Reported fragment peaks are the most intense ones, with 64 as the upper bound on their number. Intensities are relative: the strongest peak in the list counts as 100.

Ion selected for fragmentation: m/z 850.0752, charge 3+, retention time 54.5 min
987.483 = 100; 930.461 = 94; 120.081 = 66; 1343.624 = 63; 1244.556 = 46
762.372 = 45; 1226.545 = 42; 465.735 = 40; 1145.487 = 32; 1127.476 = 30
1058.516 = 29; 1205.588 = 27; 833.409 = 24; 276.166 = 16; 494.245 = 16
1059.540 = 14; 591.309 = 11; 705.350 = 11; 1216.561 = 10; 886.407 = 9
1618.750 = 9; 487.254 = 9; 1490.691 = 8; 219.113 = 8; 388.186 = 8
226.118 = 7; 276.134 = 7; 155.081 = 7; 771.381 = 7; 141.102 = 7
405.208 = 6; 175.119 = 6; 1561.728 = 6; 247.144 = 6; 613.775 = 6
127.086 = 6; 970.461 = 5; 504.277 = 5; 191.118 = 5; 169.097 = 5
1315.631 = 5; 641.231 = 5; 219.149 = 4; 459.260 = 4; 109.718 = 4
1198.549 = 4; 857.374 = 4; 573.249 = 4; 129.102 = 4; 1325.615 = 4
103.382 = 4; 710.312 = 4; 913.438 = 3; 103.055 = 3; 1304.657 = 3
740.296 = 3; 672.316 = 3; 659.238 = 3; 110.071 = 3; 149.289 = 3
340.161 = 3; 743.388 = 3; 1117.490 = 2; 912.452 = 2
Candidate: [-17.0265]-QYLVFHDGDSVVFAGPAGNSVETR [firm]
PTMs: cyclisation to pyroglutamate on the N-terminus | Formula: C114H166N30O37 | Error: +0.3 ppm | Backbone bonds with an ion: 18 of 23 | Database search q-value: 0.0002 | From protein: Acylamino-acid-releasing enzyme (APEH, P13798) | Position in protein: 66-89 | Neutral mass: 2547.204 Da
Fragment ions: [(175.119, "y1 +R"), (276.166, "y2 +T"), (405.208, "y3 +E"), (504.277, "y4 +V"), (591.309, "y5 +S"), (705.350, "y6 +N"), (762.372, "y7 +G"), (833.409, "y8 +A"), (930.461, "y9 +P"), (465.735, "y9^2+"), (987.483, "y10 +G"), (494.245, "y10^2+"), (1058.516, "y11 +A"), (1205.588, "y12 +F"), (1304.657, "y13 +V"), (388.186, "b3 +[-17.0265]-QYL"), (487.254, "b4 +V"), (771.381, "b6 +FH"), (886.407, "b7 +D"), (1145.487, "b10 +GDS"), (573.249, "b10^2+"), (1244.556, "b11 +V"), (1343.624, "b12 +V"), (672.316, "b12^2+"), (1490.691, "b13 +F"), (1561.728, "b14 +A"), (1618.750, "b15 +G"), (912.452, "y9-18"), (913.438, "y9-17"), (970.461, "y10-17"), (1127.476, "b10-18"), (1226.545, "b11-18"), (613.775, "b11-18^2+"), (1325.615, "b12-18"), (459.260, "a4"), (743.388, "a6"), (1117.490, "a10"), (1216.561, "a11"), (1315.631, "a12"), (127.086, "internal GP-28"), (141.102, "internal PA-28"), (155.081, "internal GP"), (169.097, "internal PA"), (191.118, "internal FA-28"), (219.113, "internal FA"), (219.149, "internal VF-28"), (226.118, "internal AGP"), (247.144, "internal VF"), (276.134, "internal FAG"), (340.161, "internal PAGN"), (110.071, "immonium H"), (120.081, "immonium F")]

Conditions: The analysed material came from Homo sapiens. Sample conditions: material: right atrium biopsy; clinical group: mitral valve regurgitation; fraction: 9. Digested with trypsin. Setup: Q Exactive, HCD.